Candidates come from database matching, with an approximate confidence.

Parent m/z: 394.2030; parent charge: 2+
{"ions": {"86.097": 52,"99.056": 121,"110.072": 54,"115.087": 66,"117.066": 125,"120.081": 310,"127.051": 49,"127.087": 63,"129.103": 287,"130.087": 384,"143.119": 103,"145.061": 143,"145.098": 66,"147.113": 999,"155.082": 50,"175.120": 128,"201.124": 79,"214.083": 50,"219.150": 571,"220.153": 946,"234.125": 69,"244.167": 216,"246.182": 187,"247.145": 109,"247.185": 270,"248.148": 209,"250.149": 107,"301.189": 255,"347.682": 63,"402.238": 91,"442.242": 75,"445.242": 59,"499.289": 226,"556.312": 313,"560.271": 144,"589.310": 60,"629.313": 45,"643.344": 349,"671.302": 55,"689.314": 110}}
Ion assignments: {"147.11": "y1", "244.17": "y2", "301.19": "y3", "402.24": "y4", "499.29": "y5", "250.15": "y5^2", "556.31": "y6", "643.34": "y7", "145.06": "b2", "129.10": "y1-H2O", "130.09": "y1-NH3", "127.05": "b2-H2O", "214.08": "b3-H2O", "117.07": "a2", "127.09": "internal GP-CO", "155.08": "internal GP"}
Ranking:
  GSSGPTGPK, secure
Modifications: none
Monoisotopic mass: 786.3872 Da
Matched intensity: 48%
Bonds covered: 7 of 8
Source protein: Collagen alpha-1(V) chain (COL5A1, P20908)
Residues: 1546-1554
Organism: Homo sapiens
Stretches of unproven order: G1-S2

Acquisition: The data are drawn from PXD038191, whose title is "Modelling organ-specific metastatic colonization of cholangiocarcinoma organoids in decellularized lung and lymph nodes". Sample origin: Homo sapiens. Cleavage enzyme: trypsin. Instrument: Orbitrap Fusion Lumos (fragmentation by HCD).